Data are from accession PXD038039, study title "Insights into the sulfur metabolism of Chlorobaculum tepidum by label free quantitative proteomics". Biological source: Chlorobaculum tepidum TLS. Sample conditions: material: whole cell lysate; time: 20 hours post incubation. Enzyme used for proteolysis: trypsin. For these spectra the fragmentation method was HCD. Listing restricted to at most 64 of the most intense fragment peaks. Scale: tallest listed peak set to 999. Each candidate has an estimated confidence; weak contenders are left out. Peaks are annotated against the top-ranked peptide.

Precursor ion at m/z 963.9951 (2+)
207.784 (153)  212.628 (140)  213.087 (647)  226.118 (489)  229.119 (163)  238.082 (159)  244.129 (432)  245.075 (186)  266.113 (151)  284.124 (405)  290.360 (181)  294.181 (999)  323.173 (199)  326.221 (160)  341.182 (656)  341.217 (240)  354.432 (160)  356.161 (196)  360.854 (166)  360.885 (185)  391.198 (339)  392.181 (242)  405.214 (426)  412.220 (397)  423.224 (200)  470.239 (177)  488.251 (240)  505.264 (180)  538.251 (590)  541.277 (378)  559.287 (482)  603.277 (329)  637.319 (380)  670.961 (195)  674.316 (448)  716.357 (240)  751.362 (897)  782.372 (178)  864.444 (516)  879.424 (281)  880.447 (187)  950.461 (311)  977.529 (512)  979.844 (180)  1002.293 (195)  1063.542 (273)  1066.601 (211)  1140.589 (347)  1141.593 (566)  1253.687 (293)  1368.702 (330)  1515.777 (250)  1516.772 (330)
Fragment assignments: int. PD at 213.087, int. DL at 229.119, int. DK at 244.129, int. DE at 245.075, b3-H2O at 266.113, b3 at 284.124, y2 at 294.181, int. PDK at 341.182, int. LLN at 341.217, int. DKF at 391.198, int. DLY at 392.181, y3-H2O at 405.214, b4 at 412.220, y3 at 423.224, int. PDKF at 488.251, int. DLYL at 505.264, y4 at 538.251, b5-H2O at 541.277, b5 at 559.287, int. PDKFD at 603.277, y5 at 637.319, b6 at 674.316, int. PDKFDL at 716.357, y6 at 751.362, y7 at 864.444, b8 at 950.461, y8 at 977.529, b9 at 1063.542, y9 at 1140.589, y10 at 1253.687, y11 at 1368.702, y12 at 1515.777, y12 M+1 at 1516.772
Peptide candidates:
1. APDKFDLYLLNVDEFK: firm
Modified residues: none | Formula: C91H135N19O27 | Bond coverage: 12 of 15 | Specificity: one end was not made by the enzyme | Residues the ladder does not order: A1-D3, F15-K16